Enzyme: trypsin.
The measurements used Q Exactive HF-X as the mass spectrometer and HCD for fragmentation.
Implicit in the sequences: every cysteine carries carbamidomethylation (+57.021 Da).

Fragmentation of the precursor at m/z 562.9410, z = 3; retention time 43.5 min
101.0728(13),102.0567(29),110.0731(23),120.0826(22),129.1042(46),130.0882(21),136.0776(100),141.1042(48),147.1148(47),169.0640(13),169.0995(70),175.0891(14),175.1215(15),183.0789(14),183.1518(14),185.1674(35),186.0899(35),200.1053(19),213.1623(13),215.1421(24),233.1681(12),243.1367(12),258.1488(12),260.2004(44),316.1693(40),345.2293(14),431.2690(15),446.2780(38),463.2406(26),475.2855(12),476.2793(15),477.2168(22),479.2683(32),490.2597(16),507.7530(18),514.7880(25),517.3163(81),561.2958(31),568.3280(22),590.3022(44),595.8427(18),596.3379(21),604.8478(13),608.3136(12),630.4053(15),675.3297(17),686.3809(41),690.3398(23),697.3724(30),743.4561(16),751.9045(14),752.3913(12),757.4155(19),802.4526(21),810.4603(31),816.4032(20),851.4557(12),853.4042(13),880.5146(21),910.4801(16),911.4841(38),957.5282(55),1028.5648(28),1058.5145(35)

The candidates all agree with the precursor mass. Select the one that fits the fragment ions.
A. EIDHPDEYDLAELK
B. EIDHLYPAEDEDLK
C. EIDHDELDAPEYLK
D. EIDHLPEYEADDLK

Answer D: EIDHLPEYEADDLK. Matched fragment ions of the b and y series: 4 for A, 4 for B, 3 for C and 8 for D.

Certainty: 99%
Annotation:
136.08 imm Y
147.11 y1
129.10 y1-H2O
260.20 y2
590.30 b5-H2O
479.27 int. IDHL
561.30 y5
102.06 a1
215.14 a2
110.07 imm H
690.34 y6
477.22 b4-H2O
130.09 y1-NH3
816.40 b7-H2O
490.26 y4
853.40 y7
243.14 b2
608.31 b5
Another precursor seems to contribute: KVSELEAEGDIATGIR (3+, m/z 563.31): y1 175.12, y3 345.23, y4 446.28, y5 517.32, y6 630.41, b6 686.38, b7 757.42, y8 802.45, b10 1058.51